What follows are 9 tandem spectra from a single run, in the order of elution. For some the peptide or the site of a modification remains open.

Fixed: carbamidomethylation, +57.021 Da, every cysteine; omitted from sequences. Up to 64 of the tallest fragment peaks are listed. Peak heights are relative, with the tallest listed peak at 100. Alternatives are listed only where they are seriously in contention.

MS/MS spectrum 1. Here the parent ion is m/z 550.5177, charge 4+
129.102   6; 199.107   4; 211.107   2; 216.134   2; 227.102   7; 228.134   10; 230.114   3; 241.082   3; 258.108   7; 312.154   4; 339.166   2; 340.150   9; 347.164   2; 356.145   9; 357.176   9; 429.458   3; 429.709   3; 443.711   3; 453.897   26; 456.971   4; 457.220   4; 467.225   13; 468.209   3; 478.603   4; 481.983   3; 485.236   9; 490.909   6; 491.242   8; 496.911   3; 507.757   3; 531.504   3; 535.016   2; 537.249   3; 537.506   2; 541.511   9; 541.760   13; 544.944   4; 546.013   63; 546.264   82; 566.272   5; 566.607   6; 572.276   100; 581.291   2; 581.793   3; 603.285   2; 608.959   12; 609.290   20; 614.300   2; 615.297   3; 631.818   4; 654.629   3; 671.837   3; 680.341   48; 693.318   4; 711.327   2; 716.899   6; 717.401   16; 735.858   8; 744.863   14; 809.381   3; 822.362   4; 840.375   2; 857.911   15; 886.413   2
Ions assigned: 199.107 = PT internal | 227.102 = PE internal | 228.134 = VQ internal | 230.114 = a2 | 241.082 = b2-NH3 | 258.108 = b2 | 339.166 = b3-H2O | 340.150 = b3-NH3 | 356.145 = PEE internal | 357.176 = b3 | 443.711 = y8(2+) | 453.897 = y12(3+) | 467.225 = b4-H2O | 468.209 = b4-NH3 | 485.236 = b4 | 496.911 = y13(3+) | 507.757 = y9(2+) | 546.013 = precursor-H2O(4+) | 546.264 = precursor-NH3(4+) | 572.276 = y15(3+) | 581.291 = y10(2+) | 614.300 = y5 | 631.818 = y11(2+) | 680.341 = y12(2+) | 693.318 = b6-H2O | 711.327 = b6 | 735.858 = y13-H2O(2+) | 744.863 = y13(2+) | 809.381 = y14(2+) | 822.362 = b7-H2O | 840.375 = b7 | 857.911 = y15(2+) | 886.413 = y8
Best match: QEVQPEEPTFKGSQSSHQR (99%)

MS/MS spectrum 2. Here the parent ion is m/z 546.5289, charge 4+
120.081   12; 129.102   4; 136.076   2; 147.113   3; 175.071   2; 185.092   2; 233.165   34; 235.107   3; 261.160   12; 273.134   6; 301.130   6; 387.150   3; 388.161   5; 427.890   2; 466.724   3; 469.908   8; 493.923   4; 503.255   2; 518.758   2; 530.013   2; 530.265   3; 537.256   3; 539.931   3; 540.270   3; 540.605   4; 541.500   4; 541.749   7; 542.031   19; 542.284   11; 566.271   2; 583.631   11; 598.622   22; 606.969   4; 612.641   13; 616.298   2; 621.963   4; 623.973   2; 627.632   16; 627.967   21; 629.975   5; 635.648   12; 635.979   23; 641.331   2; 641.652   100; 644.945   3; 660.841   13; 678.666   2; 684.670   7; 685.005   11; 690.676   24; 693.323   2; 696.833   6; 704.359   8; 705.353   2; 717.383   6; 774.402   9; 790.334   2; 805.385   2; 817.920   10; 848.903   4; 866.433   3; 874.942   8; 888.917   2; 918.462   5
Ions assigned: 120.081 = immonium F | 129.102 = y1-H2O | 147.113 = y1 | 175.071 = SS internal | 233.165 = a2 | 235.107 = FS internal | 261.160 = b2 | 542.031 = precursor-H2O(4+) | 542.284 = precursor-H2O(4+) isotope | 583.631 = y15(3+) | 612.641 = y16(3+) | 641.652 = y17(3+) | 660.841 = y11(2+) | 690.676 = y18(3+) | 717.383 = y12(2+) | 774.402 = y13(2+) | 817.920 = y14(2+) | 866.433 = b15-H2O(2+) | 874.942 = y15(2+) | 918.462 = y16(2+)
Best match: LFSSNSNLSQHQRIHTGEK (99%)

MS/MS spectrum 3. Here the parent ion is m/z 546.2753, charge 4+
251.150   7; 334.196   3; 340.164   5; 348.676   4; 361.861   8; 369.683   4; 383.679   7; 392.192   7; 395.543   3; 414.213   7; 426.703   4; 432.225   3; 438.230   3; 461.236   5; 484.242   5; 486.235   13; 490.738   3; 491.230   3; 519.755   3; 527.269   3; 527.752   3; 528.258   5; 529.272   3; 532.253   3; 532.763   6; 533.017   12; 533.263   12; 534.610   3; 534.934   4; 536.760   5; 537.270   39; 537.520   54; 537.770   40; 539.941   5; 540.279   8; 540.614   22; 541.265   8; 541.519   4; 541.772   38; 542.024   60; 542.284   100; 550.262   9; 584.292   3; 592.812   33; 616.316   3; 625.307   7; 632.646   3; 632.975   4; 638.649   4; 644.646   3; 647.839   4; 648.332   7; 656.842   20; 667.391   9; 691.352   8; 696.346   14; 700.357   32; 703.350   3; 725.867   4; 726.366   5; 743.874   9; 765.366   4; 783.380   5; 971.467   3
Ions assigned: 251.150 = b2 | 340.164 = b6-NH3(2+) | 348.676 = b6(2+) | 361.861 = y9(3+) | 383.679 = b7-NH3(2+) | 392.192 = b7(2+) | 395.543 = y10(3+) | 414.213 = b3 | 426.703 = b8-H2O(2+) | 438.230 = y11(3+) | 490.738 = b9-H2O(2+) | 491.230 = b9-NH3(2+) | 541.772 = precursor-H2O(4+) | 542.024 = precursor-NH3(4+) | 542.284 = y9(2+) | 550.262 = b10(2+) | 592.812 = y10(2+) | 625.307 = b5 | 644.646 = y17(3+) | 647.839 = y11-H2O(2+) | 648.332 = y11-NH3(2+) | 656.842 = y11(2+) | 691.352 = y12-H2O(2+) | 696.346 = b6 | 700.357 = y12(2+) | 743.874 = y13(2+) | 765.366 = b7-H2O | 783.380 = b7
Best match: LHYPNASSQTPNFPAPERR (90%)

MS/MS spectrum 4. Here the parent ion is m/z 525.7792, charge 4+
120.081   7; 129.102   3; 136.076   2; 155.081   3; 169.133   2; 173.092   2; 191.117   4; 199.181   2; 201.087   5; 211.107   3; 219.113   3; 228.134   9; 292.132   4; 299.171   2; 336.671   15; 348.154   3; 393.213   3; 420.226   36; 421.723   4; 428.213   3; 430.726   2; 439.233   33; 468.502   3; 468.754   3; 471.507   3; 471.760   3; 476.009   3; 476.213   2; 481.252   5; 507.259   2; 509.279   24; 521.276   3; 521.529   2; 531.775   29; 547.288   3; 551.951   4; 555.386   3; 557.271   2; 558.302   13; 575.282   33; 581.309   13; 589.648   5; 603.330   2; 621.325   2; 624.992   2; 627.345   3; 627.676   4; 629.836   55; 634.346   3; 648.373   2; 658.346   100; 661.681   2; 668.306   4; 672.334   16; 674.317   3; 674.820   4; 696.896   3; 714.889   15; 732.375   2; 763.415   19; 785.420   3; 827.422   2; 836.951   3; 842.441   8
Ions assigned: 120.081 = immonium F | 136.076 = immonium Y | 155.081 = GP internal | 173.092 = TA internal | 201.087 = AE internal | 211.107 = b2-NH3 | 228.134 = b2 | 299.171 = b3 | 348.154 = AEF internal | 420.226 = y11(3+) | 421.723 = y7-H2O(2+) | 428.213 = b4 | 430.726 = y7(2+) | 439.233 = y3 | 476.213 = QAEF internal | 481.252 = y8(2+) | 509.279 = y14(3+) | 521.276 = precursor-H2O(4+) | 521.529 = precursor-NH3(4+) | 531.775 = y9(2+) | 547.288 = a5 | 557.271 = b5-H2O | 558.302 = y15(3+) | 575.282 = b5 | 581.309 = y10(2+) | 621.325 = y11-NH3(2+) | 624.992 = y17(3+) | 629.836 = y11(2+) | 634.346 = y5-H2O | 658.346 = y12(2+) | 672.334 = b6 | 714.889 = y13(2+) | 763.415 = y14(2+) | 785.420 = b7 | 836.951 = y15(2+) | 842.441 = b8
Best match: VQAEFPLGPVTTAHRGTYR (99%)

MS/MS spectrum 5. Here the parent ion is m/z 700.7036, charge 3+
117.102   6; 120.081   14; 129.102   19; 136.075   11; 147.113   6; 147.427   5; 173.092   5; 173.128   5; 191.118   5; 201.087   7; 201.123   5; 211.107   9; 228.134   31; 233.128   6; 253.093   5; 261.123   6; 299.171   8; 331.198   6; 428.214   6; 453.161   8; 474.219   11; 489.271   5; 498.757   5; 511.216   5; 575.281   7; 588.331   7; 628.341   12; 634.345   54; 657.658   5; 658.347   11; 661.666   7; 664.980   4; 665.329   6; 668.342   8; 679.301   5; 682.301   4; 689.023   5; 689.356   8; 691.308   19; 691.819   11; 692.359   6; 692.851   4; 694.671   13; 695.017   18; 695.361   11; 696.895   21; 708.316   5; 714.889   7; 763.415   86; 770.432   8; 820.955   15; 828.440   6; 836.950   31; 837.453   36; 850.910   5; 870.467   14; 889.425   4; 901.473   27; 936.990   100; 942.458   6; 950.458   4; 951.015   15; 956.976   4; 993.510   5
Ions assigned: 120.081 = immonium F | 136.075 = immonium Y | 173.092 = TA internal | 173.128 = VT-CO internal | 201.087 = AE internal | 201.123 = VT internal | 211.107 = b2-NH3 | 228.134 = b2 | 299.171 = b3 | 428.214 = b4 | 575.281 = b5 | 634.345 = y5-H2O | 658.347 = y12(2+) | 714.889 = y13(2+) | 763.415 = y14(2+) | 828.440 = y15-NH3(2+) | 836.950 = y15(2+) | 837.453 = y15(2+) isotope | 901.473 = y16(2+) | 936.990 = y17(2+)
Best match: VQAEFPLGPVTTAHRGTYR (90%)

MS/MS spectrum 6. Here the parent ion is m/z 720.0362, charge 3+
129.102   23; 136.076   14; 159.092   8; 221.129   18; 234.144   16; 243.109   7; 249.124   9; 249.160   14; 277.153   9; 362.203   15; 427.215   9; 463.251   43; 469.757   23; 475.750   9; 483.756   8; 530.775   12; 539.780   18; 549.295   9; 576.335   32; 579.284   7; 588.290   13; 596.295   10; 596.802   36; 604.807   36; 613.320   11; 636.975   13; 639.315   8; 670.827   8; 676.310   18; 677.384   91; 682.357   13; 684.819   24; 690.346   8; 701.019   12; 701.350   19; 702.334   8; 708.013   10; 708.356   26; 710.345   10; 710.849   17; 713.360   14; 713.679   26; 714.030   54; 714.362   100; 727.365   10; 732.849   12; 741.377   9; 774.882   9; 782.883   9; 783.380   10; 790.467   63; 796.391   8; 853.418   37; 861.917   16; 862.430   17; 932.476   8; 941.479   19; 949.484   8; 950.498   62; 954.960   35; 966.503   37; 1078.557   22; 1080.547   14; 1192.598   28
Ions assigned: 129.102 = y1-H2O | 136.076 = immonium Y | 234.144 = y2 | 243.109 = NQ internal | 249.160 = a2 | 277.153 = b2 | 362.203 = y3 | 427.215 = b8(2+) | 463.251 = y4 | 475.750 = y8(2+) | 483.756 = b9(2+) | 530.775 = y9-H2O(2+) | 539.780 = y9(2+) | 576.335 = y5 | 588.290 = y10-NH3(2+) | 596.295 = b11-NH3(2+) | 596.802 = y10(2+) | 604.807 = b11(2+) | 676.310 = b12-NH3(2+) | 677.384 = y6 | 682.357 = b6 | 684.819 = b12(2+) | 714.030 = precursor-H2O(3+) | 714.362 = precursor-NH3(3+) | 732.849 = b13-NH3(2+) | 782.883 = b14-H2O(2+) | 783.380 = b14-NH3(2+) | 790.467 = y7 | 796.391 = b7 | 853.418 = b8 | 941.479 = y17(2+) | 949.484 = b9-NH3 | 950.498 = y8 | 966.503 = b9 | 1078.557 = y9 | 1080.547 = b10 | 1192.598 = y10
Best match: LYKGGYNGLNQCLTLTQSK (99%)

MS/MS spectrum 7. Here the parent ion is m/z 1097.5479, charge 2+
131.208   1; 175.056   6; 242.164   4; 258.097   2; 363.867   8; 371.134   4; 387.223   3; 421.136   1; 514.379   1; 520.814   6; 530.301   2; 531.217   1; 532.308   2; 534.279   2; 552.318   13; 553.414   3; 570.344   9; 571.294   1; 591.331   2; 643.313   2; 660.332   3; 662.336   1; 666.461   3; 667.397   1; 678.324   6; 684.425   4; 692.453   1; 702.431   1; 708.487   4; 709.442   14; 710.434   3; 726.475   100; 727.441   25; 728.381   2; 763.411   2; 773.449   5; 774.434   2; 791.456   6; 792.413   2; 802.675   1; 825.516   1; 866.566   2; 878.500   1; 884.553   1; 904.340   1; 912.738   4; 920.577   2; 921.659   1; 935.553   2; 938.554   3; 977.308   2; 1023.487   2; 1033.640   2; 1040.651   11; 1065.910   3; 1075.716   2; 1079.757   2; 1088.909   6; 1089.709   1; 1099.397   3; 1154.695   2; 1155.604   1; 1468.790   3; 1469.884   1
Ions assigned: 1155.604 = y10
Best match: LQEYGSIFTDAQDPGLQRR (60%)

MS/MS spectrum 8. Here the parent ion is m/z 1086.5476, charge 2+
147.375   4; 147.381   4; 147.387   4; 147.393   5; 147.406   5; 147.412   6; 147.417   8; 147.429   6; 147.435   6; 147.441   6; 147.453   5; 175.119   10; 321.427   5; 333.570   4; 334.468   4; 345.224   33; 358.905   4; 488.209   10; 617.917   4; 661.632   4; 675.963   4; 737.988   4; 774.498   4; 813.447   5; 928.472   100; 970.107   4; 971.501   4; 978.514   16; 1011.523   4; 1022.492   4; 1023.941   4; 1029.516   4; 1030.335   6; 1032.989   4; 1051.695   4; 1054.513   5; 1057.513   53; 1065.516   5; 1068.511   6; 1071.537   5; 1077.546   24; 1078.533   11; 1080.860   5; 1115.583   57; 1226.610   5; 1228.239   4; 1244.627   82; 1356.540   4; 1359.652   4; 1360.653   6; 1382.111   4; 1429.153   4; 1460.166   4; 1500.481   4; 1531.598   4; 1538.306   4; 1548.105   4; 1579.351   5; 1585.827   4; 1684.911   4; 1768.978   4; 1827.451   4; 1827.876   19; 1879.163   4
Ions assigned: 175.119 = y1 | 345.224 = y3 | 488.209 = b4 | 813.447 = b7 | 928.472 = b8 | 978.514 = y17(2+) | 1029.516 = a9 | 1057.513 = b9 | 1077.546 = precursor-H2O(2+) | 1115.583 = y10 | 1226.610 = y11-H2O | 1244.627 = y11 | 1359.652 = y12 | 1360.653 = y12 isotope | 1585.827 = y14 | 1827.876 = b16
Best match: SERDVLLDEPPQGLYDAVR (90%)

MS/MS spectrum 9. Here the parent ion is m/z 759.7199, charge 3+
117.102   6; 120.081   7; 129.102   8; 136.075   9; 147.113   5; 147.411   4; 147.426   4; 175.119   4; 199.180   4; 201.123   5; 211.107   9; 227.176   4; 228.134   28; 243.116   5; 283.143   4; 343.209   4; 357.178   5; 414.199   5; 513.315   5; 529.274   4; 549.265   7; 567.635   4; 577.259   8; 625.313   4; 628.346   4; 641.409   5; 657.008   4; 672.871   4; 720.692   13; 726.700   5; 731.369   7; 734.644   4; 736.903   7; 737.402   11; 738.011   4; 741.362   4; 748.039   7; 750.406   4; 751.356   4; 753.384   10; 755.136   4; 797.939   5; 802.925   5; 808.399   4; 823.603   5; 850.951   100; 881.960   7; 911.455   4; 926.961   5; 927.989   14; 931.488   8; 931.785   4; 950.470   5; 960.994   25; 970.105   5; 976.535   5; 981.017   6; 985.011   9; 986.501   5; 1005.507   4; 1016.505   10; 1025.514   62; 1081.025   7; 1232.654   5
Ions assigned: 120.081 = immonium F | 136.075 = immonium Y | 175.119 = y1 | 211.107 = b2-NH3 | 228.134 = b2 | 343.209 = y3 | 357.178 = b3 | 414.199 = b4 | 513.315 = y5 | 549.265 = a5 | 577.259 = b5 | 641.409 = y6 | 672.871 = y11(2+) | 726.700 = y18(3+) | 736.903 = y12(2+) | 737.402 = y12(2+) isotope | 850.951 = y14(2+) | 960.994 = y16(2+) | 1016.505 = b17(2+) | 1025.514 = y17(2+) | 1081.025 = y18-NH3(2+)
Best match: VQEGYPMQIEQFWKGLPAR (99%)

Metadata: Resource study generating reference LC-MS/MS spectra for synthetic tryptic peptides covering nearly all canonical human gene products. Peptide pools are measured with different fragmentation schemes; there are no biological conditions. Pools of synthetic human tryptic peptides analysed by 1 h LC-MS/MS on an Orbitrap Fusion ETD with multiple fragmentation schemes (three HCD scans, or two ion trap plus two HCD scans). Experimental condition: run type: standard. Precursors were fragmented using HCD. Origin: chemical peptide synthesis.